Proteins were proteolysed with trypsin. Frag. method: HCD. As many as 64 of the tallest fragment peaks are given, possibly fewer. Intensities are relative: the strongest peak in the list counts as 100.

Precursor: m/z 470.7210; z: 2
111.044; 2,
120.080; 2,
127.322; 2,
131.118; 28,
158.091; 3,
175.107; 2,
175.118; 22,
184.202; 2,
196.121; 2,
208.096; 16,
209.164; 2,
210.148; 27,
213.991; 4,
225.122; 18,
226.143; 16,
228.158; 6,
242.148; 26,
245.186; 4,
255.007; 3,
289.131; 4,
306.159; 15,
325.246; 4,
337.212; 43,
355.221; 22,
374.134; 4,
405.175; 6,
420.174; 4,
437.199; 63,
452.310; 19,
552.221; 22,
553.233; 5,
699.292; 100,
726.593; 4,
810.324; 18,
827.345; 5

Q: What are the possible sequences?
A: {"LQFDMMR": "99%"}

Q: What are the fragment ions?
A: {"699.292": "y(5)", "437.199": "y(3)", "242.148": "b(2)", "175.118": "y(1)", "552.221": "y(4)", "810.324": "y(6)-NH3", "225.122": "b(2)-NH3", "306.159": "y(2)", "405.175": "y(6)-H2O++", "827.345": "y(6)", "289.131": "y(2)-NH3", "420.174": "y(3)-NH3", "158.091": "y(1)-NH3", "120.080": "F immonium"}

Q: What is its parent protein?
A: Transmembrane protein 204 (TMEM204, Q9BSN7), residues 94 to 100.

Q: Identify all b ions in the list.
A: b2.